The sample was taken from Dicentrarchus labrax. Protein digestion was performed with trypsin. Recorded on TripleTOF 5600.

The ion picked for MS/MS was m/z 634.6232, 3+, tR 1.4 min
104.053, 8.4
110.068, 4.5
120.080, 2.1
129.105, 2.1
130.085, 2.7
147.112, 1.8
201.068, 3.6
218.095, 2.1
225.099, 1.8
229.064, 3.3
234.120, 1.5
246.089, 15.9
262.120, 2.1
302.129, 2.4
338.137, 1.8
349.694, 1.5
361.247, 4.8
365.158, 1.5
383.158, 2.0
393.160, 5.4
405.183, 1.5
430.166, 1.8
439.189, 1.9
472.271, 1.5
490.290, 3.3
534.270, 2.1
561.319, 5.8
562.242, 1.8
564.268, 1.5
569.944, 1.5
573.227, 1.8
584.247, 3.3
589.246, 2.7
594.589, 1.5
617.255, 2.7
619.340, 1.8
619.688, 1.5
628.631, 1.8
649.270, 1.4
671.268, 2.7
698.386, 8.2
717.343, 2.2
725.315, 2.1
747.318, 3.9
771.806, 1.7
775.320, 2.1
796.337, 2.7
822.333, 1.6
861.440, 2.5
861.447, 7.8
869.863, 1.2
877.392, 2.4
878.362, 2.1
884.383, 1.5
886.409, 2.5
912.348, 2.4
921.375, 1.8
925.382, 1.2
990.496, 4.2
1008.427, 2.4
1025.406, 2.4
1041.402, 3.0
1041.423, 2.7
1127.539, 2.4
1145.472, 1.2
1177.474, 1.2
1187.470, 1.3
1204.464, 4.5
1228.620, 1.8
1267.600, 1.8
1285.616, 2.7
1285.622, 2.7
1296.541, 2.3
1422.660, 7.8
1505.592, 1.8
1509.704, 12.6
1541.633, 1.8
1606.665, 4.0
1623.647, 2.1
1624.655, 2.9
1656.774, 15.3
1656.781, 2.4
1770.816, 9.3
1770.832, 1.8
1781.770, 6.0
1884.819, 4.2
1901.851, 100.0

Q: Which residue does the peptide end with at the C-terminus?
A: Lysine [K].

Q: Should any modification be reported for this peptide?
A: Negative.

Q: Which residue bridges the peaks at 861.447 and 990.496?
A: The difference is 129.049, which corresponds to glutamate (E), residue mass 129.043.

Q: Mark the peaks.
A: {"147.112": "y(1) +K", "361.247": "y(3) +TI", "490.290": "y(4) +E", "561.319": "y(5) +A", "698.386": "y(6) +H", "349.694": "y(6)^2", "861.447": "y(7) +Y", "990.496": "y(8) +E", "1127.539": "y(9) +H", "564.268": "y(9)^2", "1228.620": "y(10) +T", "1285.616": "y(11) +G", "1422.660": "y(12) +H", "1509.704": "y(13) +S", "1656.774": "y(14) +F", "1770.816": "y(15) +N", "246.089": "b(2) +MN", "393.160": "b(3) +F", "617.255": "b(5) +SH", "775.320": "b(7) +GT", "1041.423": "b(9) +HE", "1204.464": "b(10) +Y", "671.268": "b(11)^2 +H", "1541.633": "b(13) +AE", "130.085": "y(1)-NH3", "472.271": "y(4)-H2O", "1267.600": "y(11)-H2O", "877.392": "y(15)-NH3^2", "229.064": "b(2)-NH3", "1187.470": "b(10)-NH3", "1624.655": "b(14)-H2O", "869.863": "b(15)-NH3^2", "218.095": "a(2)", "365.158": "a(3)", "747.318": "a(7)", "628.631": "p-H2O^3", "1901.851": "p", "225.099": "internal SH", "262.120": "internal NF", "104.053": "M immonium", "120.080": "F immonium"}

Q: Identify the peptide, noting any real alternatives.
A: MNFSHGTHEYHAETIK
Chance of being right: 99%

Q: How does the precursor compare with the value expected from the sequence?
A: The error is -2.6 ppm relative to the theoretical m/z of 634.6248.

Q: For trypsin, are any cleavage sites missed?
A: No site was missed.